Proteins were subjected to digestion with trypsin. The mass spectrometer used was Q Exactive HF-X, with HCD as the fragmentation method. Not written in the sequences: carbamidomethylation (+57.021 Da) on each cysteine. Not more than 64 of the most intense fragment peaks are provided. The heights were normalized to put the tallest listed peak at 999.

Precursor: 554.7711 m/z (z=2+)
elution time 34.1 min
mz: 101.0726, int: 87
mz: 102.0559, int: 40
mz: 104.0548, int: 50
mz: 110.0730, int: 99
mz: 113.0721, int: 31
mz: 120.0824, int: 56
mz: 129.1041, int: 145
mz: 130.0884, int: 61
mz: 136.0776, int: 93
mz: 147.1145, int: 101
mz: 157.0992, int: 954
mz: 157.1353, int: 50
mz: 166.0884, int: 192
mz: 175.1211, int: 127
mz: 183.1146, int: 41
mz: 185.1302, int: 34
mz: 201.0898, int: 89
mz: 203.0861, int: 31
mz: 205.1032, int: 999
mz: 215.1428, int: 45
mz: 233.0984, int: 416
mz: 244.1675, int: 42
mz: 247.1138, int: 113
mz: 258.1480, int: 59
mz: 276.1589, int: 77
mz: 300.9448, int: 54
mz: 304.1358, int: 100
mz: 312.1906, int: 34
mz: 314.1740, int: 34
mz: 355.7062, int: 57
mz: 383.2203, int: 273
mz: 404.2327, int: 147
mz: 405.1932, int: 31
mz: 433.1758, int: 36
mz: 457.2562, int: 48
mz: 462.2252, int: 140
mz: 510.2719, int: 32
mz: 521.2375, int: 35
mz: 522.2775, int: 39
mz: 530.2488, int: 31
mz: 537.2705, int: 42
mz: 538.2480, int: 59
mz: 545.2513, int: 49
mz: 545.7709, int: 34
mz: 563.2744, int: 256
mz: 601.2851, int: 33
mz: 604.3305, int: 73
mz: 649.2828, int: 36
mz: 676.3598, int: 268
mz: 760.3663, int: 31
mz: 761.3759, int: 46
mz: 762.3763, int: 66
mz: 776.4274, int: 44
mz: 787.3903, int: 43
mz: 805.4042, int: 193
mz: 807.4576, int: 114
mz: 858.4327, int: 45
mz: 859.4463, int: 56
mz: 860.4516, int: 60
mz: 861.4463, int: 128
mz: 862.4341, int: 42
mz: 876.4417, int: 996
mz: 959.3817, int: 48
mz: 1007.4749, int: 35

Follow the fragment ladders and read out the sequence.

Precursor at m/z 554.7711 and 2+, hence neutral mass 1107.528 Da.

From a start of water plus a proton (19.018), the y ions read from the C-terminal end:
y1 147.1145: +128.0967 = K
y2 276.1589: +129.0444 = E
y? 462.2252: +186.0663 = a gap consistent with W, or A + D, or E + G
y? 563.2744: +101.0492 = T
y? 676.3598: +113.0854 = L/I
y? 805.4042: +129.0444 = E
y? 876.4417: +71.0375 = A
y? 1007.4749: +131.0332 = M
Last y -> MH+ (whole peptide): 101.06 = T

b ions: N-terminus first, starting mass one proton (1.007):
b2 233.0984: +232.0911 = a gap consistent with M + T
b3 304.1358: +71.0374 = A
b4 433.1758: +129.0400 = E

Sequence with mass gaps: TMAELT{186.0663}EK. Any L could be I.

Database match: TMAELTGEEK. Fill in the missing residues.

Gap 186.0663 -> GE (186.064)
The peptide's calculated mass is 1107.512 Da.

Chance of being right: 99%
Fragment ions:
- 147.11: y1+
- 276.16: y2+
- 462.23: y4+
- 563.27: y5+
- 676.36: y6+
- 805.40: y7+
- 876.44: y8+
- 1007.47: y9+
- 233.10: b2+
- 304.14: b3+
- 433.18: b4+
- 129.10: y1-H2O+
- 130.09: y1-NH3+
- 258.15: y2-H2O+
- 787.39: y7-H2O+
- 858.43: y8-H2O+
- 205.10: a2+
- 201.09: int(AE)
- 203.09: int(MA)
- 215.14: int(LT)
- 314.17: int(AEL)
- 102.06: immonium E
- 104.05: immonium M